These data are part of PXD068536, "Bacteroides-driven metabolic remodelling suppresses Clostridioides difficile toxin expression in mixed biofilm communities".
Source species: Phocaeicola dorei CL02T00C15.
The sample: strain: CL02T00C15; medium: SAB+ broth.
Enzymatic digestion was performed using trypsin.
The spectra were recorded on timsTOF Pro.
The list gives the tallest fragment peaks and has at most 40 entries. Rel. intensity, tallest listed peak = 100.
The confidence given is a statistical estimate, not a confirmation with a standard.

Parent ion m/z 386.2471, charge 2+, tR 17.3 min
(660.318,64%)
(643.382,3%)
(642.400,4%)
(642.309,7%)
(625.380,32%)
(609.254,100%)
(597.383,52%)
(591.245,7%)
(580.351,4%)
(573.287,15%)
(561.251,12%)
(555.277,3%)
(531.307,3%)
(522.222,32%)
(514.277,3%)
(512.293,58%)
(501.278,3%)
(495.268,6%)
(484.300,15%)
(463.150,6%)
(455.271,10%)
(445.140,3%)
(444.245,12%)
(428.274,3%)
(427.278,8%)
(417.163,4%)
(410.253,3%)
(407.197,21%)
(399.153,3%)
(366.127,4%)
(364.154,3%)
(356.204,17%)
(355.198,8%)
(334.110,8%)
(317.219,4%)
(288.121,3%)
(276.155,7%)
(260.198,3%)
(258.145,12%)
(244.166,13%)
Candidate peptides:
#1 RAQVGIK [0.95]
PTMs: none | Formula: C33H62N12O9 | Precursor mass error: +4.4 ppm | Matched intensity: 36% | Bonds covered: 4 of 6 | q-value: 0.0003 | Measured neutral mass: 770.480 Da
Explained peaks:
b5	512.293
a6	597.383
b6	625.380
b3	356.204
a5	484.300
b4	455.271
a4	427.278
b5-NH3	495.268
y3	317.219
y2	260.198